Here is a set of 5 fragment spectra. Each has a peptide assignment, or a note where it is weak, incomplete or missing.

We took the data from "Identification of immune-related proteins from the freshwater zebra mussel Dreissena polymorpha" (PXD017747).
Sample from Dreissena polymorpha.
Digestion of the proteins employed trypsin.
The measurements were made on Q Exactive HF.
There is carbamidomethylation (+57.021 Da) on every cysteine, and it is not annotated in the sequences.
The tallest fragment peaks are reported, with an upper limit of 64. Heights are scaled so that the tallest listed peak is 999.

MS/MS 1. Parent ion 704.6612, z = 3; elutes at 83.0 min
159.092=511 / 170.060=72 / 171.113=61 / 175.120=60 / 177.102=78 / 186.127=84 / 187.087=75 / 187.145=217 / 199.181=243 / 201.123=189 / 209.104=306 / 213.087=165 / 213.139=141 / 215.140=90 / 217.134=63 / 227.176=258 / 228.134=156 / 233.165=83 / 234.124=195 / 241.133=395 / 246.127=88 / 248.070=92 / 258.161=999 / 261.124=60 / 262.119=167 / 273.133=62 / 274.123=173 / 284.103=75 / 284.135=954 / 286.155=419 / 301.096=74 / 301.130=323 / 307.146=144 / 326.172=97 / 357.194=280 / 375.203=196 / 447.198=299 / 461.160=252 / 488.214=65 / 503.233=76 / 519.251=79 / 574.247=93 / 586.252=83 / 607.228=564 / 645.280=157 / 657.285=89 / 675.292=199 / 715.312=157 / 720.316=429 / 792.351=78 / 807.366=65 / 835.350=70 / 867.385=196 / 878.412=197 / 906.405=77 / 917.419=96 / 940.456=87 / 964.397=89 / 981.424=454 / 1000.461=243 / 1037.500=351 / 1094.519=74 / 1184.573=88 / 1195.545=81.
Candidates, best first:
  WVAASCIETINFLCYHAG, likely
Peak annotations:
* 284.14 = y3+
* 447.20 = y4+
* 607.23 = y5+
* 720.32 = y6+
* 867.39 = y7+
* 981.42 = y8+
* 1094.52 = y9+
* 1195.55 = y10+
* 286.16 = b2+
* 357.19 = b3+
* 675.29 = b6+
* 917.42 = b8+
* 964.40 = y8-NH3+
* 657.29 = b6-H2O+
* 1000.46 = b9-H2O+
* 258.16 = a2+
* 171.11 = VA internal
* 187.15 = TI-CO internal
* 209.10 = HA internal
* 215.14 = TI internal
* 228.13 = IN internal
* 234.12 = NF-CO internal
* 246.13 = CI-CO internal
* 248.07 = SC internal
* 262.12 = NF internal
* 273.13 = YH-CO internal
* 274.12 = CI internal
* 301.13 = YH internal
* 375.20 = INF internal
* 461.16 = CYH internal
* 574.25 = LCYH internal
* 159.09 = immonium W

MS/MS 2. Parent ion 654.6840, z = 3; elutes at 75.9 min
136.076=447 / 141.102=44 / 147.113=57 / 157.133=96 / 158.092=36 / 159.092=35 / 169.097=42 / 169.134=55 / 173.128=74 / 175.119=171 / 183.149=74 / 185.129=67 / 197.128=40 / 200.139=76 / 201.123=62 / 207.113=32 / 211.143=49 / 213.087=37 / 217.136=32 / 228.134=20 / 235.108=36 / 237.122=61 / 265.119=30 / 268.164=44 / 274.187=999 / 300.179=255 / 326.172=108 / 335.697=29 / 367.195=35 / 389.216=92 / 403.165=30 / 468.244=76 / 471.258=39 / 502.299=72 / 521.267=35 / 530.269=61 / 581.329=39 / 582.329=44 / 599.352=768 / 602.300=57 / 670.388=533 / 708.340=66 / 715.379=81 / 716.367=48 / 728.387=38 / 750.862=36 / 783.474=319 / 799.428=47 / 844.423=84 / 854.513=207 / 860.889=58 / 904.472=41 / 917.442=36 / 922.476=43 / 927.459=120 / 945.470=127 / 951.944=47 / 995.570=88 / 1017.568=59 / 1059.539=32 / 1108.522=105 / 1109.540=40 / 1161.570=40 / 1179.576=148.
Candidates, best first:
  AKVGDMLETYAIAPIDVR, likely
Peak annotations:
* 175.12 = y1+
* 274.19 = y2+
* 389.22 = y3+
* 502.30 = y4+
* 599.35 = y5+
* 300.18 = y5++
* 670.39 = y6+
* 335.70 = y6++
* 783.47 = y7+
* 854.51 = y8+
* 1017.57 = y9+
* 200.14 = b2+
* 471.26 = b5+
* 602.30 = b6+
* 715.38 = b7+
* 844.42 = b8+
* 945.47 = b9+
* 1179.58 = b11+
* 158.09 = y1-NH3+
* 582.33 = y5-NH3+
* 141.10 = b3-H2O++
* 927.46 = b9-H2O+
* 1161.57 = b11-H2O+
* 157.13 = AI-CO internal
* 169.10 = AP internal
* 183.15 = PI-CO internal
* 185.13 = AI internal
* 207.11 = YA-CO internal
* 211.14 = PI internal
* 235.11 = YA internal
* 237.12 = TY-CO internal
* 265.12 = TY internal
* 326.17 = PID internal
* 403.17 = VGDM internal
* 136.08 = immonium Y

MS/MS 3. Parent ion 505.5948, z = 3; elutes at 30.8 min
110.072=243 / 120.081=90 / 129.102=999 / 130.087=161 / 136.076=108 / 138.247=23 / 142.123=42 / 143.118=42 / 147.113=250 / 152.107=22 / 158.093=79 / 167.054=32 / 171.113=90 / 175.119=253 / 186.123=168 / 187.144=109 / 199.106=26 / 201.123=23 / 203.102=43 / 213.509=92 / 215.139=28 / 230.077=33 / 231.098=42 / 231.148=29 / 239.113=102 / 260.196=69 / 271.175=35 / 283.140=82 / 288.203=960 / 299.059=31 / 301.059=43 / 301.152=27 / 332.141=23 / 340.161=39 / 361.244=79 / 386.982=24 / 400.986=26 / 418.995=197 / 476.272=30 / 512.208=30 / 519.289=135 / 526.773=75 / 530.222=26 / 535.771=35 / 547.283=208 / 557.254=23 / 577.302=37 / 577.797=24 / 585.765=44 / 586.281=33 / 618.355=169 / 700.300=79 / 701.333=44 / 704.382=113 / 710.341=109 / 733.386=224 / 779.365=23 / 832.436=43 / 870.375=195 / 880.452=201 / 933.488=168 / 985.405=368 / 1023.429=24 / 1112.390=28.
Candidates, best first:
  ITETHTQVEDTLK, likely
Peak annotations:
* 147.11 = y1+
* 260.20 = y2+
* 361.24 = y3+
* 476.27 = y4+
* 704.38 = y6+
* 832.44 = y7+
* 933.49 = y8+
* 535.77 = y9++
* 215.14 = b2+
* 129.10 = y1-H2O+
* 130.09 = y1-NH3+
* 526.77 = y9-H2O++
* 187.14 = a2+
* 340.16 = THT internal
* 110.07 = immonium H

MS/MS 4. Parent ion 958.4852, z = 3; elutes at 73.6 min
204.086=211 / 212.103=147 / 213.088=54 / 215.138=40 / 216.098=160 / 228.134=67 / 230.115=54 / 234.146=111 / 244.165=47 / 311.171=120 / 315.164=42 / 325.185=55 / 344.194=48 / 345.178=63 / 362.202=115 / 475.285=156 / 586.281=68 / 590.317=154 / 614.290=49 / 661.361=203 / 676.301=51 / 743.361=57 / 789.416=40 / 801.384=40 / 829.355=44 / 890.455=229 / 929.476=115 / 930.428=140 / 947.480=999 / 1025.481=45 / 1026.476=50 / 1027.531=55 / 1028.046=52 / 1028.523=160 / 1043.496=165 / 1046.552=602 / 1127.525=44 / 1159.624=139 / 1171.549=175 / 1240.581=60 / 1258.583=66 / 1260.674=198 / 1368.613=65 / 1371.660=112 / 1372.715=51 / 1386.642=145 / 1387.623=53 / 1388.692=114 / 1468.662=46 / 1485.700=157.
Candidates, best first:
  STQNNFHTLQSQVQTLVGTQADLQSK, likely
Peak annotations:
* 234.15 = y2+
* 362.20 = y3+
* 475.29 = y4+
* 590.32 = y5+
* 661.36 = y6+
* 789.42 = y7+
* 890.46 = y8+
* 947.48 = y9+
* 1046.55 = y10+
* 1159.62 = y11+
* 1260.67 = y12+
* 829.36 = b7+
* 1043.50 = b9+
* 1171.55 = b10+
* 586.28 = b10++
* 1258.58 = b11+
* 1386.64 = b12+
* 1485.70 = b13+
* 743.36 = b13++
* 344.19 = y3-H2O+
* 345.18 = y3-NH3+
* 929.48 = y9-H2O+
* 1028.52 = y10-H2O+
* 1025.48 = b9-H2O+
* 1026.48 = b9-NH3+
* 1240.58 = b11-H2O+
* 1368.61 = b12-H2O+
* 1468.66 = b13-NH3+
* 212.10 = TQ-H2O internal
* 215.14 = TL internal
* 216.10 = QS internal
* 228.13 = QV internal
* 230.12 = TQ internal
* 315.16 = SQV internal

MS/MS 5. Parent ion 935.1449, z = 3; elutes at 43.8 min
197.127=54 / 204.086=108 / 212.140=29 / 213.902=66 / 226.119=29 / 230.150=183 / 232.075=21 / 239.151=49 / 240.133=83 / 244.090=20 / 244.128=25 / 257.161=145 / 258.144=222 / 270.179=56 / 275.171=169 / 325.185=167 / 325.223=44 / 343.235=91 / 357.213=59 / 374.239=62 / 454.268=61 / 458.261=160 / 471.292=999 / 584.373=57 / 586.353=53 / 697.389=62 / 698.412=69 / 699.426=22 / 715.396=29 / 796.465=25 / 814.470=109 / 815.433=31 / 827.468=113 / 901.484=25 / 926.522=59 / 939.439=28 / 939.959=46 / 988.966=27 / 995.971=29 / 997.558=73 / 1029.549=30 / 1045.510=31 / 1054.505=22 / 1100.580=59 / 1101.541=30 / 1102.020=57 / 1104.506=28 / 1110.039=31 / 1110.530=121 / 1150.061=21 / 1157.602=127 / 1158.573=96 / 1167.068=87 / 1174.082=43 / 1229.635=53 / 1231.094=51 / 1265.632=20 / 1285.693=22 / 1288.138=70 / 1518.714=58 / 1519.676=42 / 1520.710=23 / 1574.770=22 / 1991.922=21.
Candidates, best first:
  TKLDKEVSQAESSDKCAVENIPVQK, likely
Peak annotations:
* 275.17 = y2+
* 374.24 = y3+
* 471.29 = y4+
* 584.37 = y5+
* 698.41 = y6+
* 827.47 = y7+
* 926.52 = y8+
* 997.56 = y9+
* 1157.60 = y10+
* 1285.69 = y11+
* 1574.77 = y14+
* 1231.09 = y22++
* 230.15 = b2+
* 343.24 = b3+
* 458.26 = b4+
* 586.35 = b5+
* 715.40 = b6+
* 814.47 = b7+
* 901.48 = b8+
* 1029.55 = b9+
* 1100.58 = b10+
* 1229.64 = b11+
* 1518.71 = b14+
* 939.44 = b17++
* 988.97 = b18++
* 1110.53 = b20++
* 1167.07 = b21++
* 257.16 = y2-H2O+
* 258.14 = y2-NH3+
* 357.21 = y3-NH3+
* 454.27 = y4-NH3+
* 212.14 = b2-H2O+
* 325.22 = b3-H2O+
* 697.39 = b6-H2O+
* 796.47 = b7-H2O+
* 1101.54 = b20-H2O++
* 1102.02 = b20-NH3++
* 1158.57 = b21-NH3++
* 197.13 = PV internal
* 232.08 = CA internal
* 244.09 = EN internal
* 244.13 = DK internal
* 325.19 = NIP internal